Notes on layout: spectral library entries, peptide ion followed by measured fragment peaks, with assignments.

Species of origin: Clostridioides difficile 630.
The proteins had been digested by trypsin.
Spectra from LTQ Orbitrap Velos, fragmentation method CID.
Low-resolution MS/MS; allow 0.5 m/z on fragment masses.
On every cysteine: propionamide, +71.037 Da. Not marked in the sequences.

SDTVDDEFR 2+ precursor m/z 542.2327
533.27:100 (parent-H2O 2+)|681.37:41 (y5)|705.56:31|881.48:16 (y7)|780.42:13 (y6)|691.02:13|524.41:12|441.28:9 (y7 2+)|432.22:9 (y7-H2O 2+)|385.15:9 (b4-H2O)|
756.15:8|761.11:7|520.18:7|656.02:6|566.28:5 (y4)|403.20:5 (b4)|304.08:4 (b3)|706.44:4|523.46:4|357.15:3|
518.31:3 (b5)|529.90:3|203.03:3 (b2)|762.10:3|322.22:3 (y2)|691.99:3|286.19:3 (b3-H2O)|682.43:3 (y5 isotope)|521.20:3|451.25:3 (y3)|
504.02:2|525.39:2|485.29:2|755.18:2|870.53:2|744.35:2|423.31:2|530.85:2|515.37:2|510.59:2|
659.05:2|514.42:2|626.48:2|909.43:2|506.42:2|175.04:2|633.33:2|498.49:1|507.47:1|527.66:1|
696.63:1|500.31:1|509.60:1|502.95:1|375.31:1|882.55:1 (y7 isotope)|593.47:1|756.99:1|215.12:1|621.39:1|
534.28:1|598.71:1|734.49:1|751.70:1
Reliability: very strong

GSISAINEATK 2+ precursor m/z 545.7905
675.39:100 (y6)|536.82:90 (parent-H2O 2+)|833.45:77 (y8)|562.28:52 (y5)|746.43:44 (y7)|473.83:39 (y9 2+)|528.38:26|527.58:24|398.23:23 (b5-H2O)|529.32:21 (b6)|
416.22:20 (b5)|816.42:17 (y8-NH3)|380.14:16|511.29:16 (b6-H2O)|240.07:16 (b3-H2O)|944.50:15 (b10)|834.43:13 (y8 isotope)|676.37:13 (y6 isotope)|843.42:12 (b9)|345.18:12 (b4)|
689.40:12|448.27:8 (y4)|513.50:7|248.15:7 (y2)|452.83:7|815.44:7|747.44:6 (y7 isotope)|524.06:6|817.38:6 (y8-NH3 isotope)|275.19:5|
563.27:5 (y5 isotope)|904.53:5|417.20:5|533.34:5|945.46:5 (b10 isotope)|327.17:5 (b4-H2O)|926.47:5 (b10-H2O)|825.46:4 (b9-H2O)|319.20:4 (y3)|514.37:4|
512.43:4 (b6-H2O isotope)|501.37:4 (a6)|493.37:4|643.36:4 (b7)|946.54:4|477.30:4|614.36:4|523.19:4|399.20:4 (b5-H2O isotope)|859.44:4|
690.42:4|927.52:4|772.44:3 (b8)|502.30:3|632.39:3|671.43:3|464.62:3|530.35:3 (b6 isotope)|518.52:3|216.10:3|
267.07:3|258.23:3 (b3)|844.42:3 (b9 isotope)|510.38:3
Reliability: very strong